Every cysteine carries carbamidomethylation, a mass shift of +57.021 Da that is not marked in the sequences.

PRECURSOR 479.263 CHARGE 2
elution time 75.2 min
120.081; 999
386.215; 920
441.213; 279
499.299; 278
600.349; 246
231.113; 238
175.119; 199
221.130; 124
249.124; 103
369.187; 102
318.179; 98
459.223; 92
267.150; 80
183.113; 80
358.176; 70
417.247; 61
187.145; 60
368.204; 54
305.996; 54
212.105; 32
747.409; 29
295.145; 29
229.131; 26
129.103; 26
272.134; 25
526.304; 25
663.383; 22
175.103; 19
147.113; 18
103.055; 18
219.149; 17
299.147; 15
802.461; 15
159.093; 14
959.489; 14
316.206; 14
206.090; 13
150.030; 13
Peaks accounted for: 175.119 (y(1)) | 386.215 (y(3)) | 499.299 (y(4)) | 600.349 (y(5)) | 747.409 (y(6)) | 358.176 (b(3)) | 459.223 (b(4)) | 272.134 (y(2)-NH3) | 368.204 (y(3)-H2O) | 369.187 (y(3)-NH3) | 441.213 (b(4)-H2O) | 183.113 (a(2)) | 212.105 (internal PN) | 221.130 (internal FT-CO) | 231.113 (internal FT-H2O) | 249.124 (internal FT) | 120.081 (imm. F)
Proposed sequence: (-17.03)-QVFTLPNR (near certain, 99%)
Elemental formula: C44H68N12O12 | Theoretical neutral mass: 956.5080 Da | Intensity explained: 86% | Cleavages seen: 5 of 7 | Measured neutral mass: 956.511 Da

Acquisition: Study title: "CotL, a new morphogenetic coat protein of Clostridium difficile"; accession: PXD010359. Species sampled: Clostridioides difficile 630. Conditions of this sample: strain: 630; material: spores; extract: total spore proteins, urea 8 M. The peptides result from digestion with trypsin. Spectra from Q Exactive HF, fragmentation method HCD.